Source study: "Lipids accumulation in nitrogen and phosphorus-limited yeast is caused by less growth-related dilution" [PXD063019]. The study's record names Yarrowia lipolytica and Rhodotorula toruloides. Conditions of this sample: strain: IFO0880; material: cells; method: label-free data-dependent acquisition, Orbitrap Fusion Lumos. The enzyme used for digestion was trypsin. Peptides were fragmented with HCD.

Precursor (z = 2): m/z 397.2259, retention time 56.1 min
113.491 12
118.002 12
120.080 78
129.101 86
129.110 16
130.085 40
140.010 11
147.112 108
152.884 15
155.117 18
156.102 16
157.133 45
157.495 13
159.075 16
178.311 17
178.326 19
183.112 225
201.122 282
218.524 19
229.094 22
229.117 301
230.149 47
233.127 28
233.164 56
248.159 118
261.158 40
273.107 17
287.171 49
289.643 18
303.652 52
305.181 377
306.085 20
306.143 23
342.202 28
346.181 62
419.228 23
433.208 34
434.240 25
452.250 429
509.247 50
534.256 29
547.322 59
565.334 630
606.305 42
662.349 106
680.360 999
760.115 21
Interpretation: LDLFGTK
ID confidence: 99%
Competing matches: none
Modifications: none
Chemical formula: C37H60N8O11
Theoretical neutral mass: 792.4382 Da
Mass error: -1.1 ppm
Share of listed intensity explained: 83%
Backbone bonds with an ion: 6 of 6
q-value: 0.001
Residues the ladder does not order: none
Annotated peaks:
F immonium: 120.080
y1-H2O: 129.101
y1-NH3: 130.085
y1: 147.112
int. GT: 159.075
a2: 201.122
b2: 229.117
y2-H2O: 230.149
int. LF-CO: 233.164
y2: 248.159
int. LF: 261.158
y3-H2O: 287.171
y3: 305.181
int. FGT: 306.143
b3: 342.202
int. LFGT: 419.228
int. DLFG: 433.208
y4-H2O: 434.240
y4: 452.250
y5-H2O: 547.322
y5: 565.334
y6-H2O: 662.349
y6: 680.360